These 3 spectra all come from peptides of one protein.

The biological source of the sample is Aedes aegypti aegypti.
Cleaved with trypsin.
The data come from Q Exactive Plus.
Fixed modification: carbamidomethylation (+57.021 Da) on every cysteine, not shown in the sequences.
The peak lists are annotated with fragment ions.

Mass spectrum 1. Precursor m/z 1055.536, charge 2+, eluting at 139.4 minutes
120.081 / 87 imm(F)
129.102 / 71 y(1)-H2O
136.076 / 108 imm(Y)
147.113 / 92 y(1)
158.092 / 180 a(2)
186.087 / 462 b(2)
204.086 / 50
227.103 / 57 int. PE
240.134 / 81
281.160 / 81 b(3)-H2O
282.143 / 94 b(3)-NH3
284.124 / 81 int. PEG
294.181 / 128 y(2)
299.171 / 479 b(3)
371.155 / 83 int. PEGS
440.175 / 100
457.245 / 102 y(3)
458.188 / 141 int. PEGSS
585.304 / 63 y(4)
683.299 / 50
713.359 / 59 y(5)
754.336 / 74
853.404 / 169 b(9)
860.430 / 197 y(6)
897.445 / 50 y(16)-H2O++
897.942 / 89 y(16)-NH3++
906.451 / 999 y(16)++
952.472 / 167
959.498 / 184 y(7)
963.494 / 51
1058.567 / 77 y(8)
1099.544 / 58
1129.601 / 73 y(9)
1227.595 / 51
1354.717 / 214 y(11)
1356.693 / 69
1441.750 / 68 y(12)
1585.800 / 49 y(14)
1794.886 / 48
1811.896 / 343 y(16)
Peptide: NALPEGSSPQAVVFQQYFK
Reliability: 99%

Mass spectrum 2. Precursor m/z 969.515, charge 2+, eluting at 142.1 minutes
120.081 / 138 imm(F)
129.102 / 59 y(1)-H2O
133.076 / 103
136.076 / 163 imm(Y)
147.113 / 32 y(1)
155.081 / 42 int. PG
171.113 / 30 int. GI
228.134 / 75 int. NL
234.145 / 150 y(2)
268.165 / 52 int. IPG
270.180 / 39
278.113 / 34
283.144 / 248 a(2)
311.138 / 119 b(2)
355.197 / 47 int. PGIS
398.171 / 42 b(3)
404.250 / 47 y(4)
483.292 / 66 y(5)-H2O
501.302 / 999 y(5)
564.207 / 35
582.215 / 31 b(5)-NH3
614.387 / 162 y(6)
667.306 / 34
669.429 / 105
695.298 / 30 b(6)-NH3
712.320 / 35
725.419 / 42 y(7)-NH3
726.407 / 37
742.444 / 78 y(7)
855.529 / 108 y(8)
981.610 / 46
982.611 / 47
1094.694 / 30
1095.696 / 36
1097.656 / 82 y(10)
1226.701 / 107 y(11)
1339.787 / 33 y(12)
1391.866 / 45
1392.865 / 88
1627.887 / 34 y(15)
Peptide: FYSSNLEELLQIPGISK
Reliability: 99%

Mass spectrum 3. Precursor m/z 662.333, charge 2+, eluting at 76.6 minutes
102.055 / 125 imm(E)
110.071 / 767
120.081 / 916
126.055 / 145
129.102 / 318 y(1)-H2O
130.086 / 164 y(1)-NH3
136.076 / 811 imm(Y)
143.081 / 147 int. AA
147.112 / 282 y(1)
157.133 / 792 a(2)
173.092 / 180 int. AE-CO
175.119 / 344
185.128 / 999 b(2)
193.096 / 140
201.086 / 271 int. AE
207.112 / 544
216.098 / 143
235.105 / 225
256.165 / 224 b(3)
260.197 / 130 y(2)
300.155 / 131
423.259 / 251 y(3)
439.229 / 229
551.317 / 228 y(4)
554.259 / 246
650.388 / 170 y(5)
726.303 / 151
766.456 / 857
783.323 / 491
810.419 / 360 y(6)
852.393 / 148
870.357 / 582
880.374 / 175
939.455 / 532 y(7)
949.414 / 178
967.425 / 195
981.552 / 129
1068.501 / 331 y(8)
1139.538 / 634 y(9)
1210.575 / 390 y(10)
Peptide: IAAEECVQYLK
Reliability: 99%

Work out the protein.
AAEL009599-PA (AaeL_AAEL009599, A0A1S4FMX8).

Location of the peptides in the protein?
IAAEECVQYLK (25-35), NALPEGSSPQAVVFQQYFK (251-269), FYSSNLEELLQIPGISK (278-294).

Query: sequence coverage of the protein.
47 of 297 residues; coverage 16%.